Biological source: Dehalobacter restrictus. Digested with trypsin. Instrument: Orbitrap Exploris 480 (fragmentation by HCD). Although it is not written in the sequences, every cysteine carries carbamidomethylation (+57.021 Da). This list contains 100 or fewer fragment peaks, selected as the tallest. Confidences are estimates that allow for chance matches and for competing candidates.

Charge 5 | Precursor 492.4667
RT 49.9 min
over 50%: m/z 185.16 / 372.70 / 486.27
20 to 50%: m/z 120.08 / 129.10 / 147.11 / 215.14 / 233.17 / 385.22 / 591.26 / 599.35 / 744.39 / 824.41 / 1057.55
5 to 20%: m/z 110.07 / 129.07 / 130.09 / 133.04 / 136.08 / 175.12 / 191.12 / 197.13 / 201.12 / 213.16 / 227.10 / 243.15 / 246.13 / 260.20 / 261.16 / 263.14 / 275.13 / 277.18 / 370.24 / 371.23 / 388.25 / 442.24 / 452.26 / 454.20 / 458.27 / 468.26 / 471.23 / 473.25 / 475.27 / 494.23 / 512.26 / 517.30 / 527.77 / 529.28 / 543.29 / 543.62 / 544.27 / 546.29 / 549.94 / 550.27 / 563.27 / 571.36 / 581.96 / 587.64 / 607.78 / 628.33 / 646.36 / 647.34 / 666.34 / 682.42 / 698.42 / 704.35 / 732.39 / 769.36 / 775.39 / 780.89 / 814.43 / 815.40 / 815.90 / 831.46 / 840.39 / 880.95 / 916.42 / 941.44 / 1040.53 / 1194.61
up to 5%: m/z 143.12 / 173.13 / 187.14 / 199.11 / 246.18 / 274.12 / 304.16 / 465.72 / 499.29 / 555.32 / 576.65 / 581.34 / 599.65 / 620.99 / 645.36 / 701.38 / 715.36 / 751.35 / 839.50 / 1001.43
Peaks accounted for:
147.11 → y1
260.20 → y2
388.25 → y3
517.30 → y4
645.36 → y5
732.39 → y6
831.46 → y7
1057.55 → y9
529.28 → y9(2+)
1194.61 → y10
666.34 → y11(2+)
780.89 → y13(2+)
824.41 → y14(2+)
549.94 → y14(3+)
880.95 → y15(2+)
587.64 → y15(3+)
385.22 → b3
486.27 → b4
599.35 → b5
698.42 → b6
701.38 → b12(2+)
814.43 → b14(2+)
543.29 → b14(3+)
129.10 → y1-18
130.09 → y1-17
370.24 → y3-18
371.23 → y3-17
499.29 → y4-18
628.33 → y5-17
715.36 → y6-17
1040.53 → y9-17
815.40 → y14-18(2+)
815.90 → y14-17(2+)
468.26 → b4-18
581.34 → b5-18
555.32 → b10-18(2+)
458.27 → a4
571.36 → a5
173.13 → IS-28 internal
185.16 → IV-28 internal
187.14 → TI-28 internal
197.13 → TI-18 internal
199.11 → PE-28 internal
201.12 → IS internal
213.16 → IV internal
215.14 → TI internal
227.10 → PE internal
275.13 → HH internal
454.20 → STQH internal
110.07 → immonium H
543.62 → b14(3+) M+1
550.27 → y14(3+) M+1
Candidates: {"RIDTIVISTQHHPEVSQEQIK": 0.99}
Monoisotopic mass: 2457.2976 Da
Error: -0.2 ppm
Protein's organism: Dehalobacter restrictus
Precursor neutral mass: 2457.297 Da
Probable co-eluting peptide: FLCITAQEHAER (3+), giving y1 175.12, b2 261.16, y2 304.16, y4 512.26, y6 769.36, y7 840.39, y8 941.44